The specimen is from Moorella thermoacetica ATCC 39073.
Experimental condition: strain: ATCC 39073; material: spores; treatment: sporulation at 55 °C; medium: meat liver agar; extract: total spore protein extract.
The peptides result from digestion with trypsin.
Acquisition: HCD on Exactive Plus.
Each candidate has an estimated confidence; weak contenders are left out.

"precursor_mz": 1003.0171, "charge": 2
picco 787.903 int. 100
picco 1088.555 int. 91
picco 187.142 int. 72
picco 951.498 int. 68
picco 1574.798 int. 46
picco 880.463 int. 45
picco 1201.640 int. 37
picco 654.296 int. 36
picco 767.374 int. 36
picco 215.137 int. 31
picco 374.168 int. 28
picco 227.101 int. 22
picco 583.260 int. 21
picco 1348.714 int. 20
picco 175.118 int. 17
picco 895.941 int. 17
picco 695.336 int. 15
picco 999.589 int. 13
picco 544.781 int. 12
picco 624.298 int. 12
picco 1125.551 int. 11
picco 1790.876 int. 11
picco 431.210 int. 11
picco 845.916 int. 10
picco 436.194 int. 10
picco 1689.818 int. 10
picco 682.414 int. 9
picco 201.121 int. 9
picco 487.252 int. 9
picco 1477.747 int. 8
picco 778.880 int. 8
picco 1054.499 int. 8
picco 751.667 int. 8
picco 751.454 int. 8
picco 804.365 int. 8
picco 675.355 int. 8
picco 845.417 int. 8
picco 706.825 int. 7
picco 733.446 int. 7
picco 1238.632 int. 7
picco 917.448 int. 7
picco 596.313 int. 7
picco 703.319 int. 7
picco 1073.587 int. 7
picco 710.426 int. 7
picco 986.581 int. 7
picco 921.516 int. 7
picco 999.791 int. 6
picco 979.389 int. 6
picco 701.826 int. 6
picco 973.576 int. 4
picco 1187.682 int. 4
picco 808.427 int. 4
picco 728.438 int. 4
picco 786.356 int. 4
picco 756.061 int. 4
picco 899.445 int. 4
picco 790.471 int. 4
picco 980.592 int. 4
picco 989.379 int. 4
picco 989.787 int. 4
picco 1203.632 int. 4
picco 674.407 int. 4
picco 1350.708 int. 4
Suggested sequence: TITDPEFLHALLAFC(+57.02)TR - confident, 99%
Mods: carbamidomethylation on C15
Chemical formula: C91H141N23O26S
Monoisotopic mass: 2004.0139 Da
Mass error: +2.9 ppm
Share of listed intensity explained: 79%
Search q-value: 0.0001
Observed mass: 2004.020 Da
Residues whose order the peaks leave open: T1-I2, C15-T16
Fragment matches: {"y(13)²⁺": 787.903, "y(9)": 1088.555, "a(2)": 187.142, "y(8)": 951.498, "y(13)": 1574.798, "y(7)": 880.463, "y(10)": 1201.640, "y(5)": 654.296, "y(6)": 767.374, "b(2)": 215.137, "internal PEF": 374.168, "internal PE": 227.101, "y(4)": 583.260, "y(11)": 1348.714, "y(1)": 175.118, "y(15)²⁺": 895.941, "y(9)²⁺": 544.781, "b(10)": 1125.551, "y(15)": 1790.876, "b(4)": 431.210, "y(14)²⁺+i": 845.916, "y(3)": 436.194, "y(14)": 1689.818, "internal PEFL": 487.252, "y(12)": 1477.747, "b(7)": 804.365, "y(14)²⁺": 845.417, "b(11)": 1238.632, "b(8)": 917.448, "b(7)-H2O": 786.356, "b(8)-H2O": 899.445}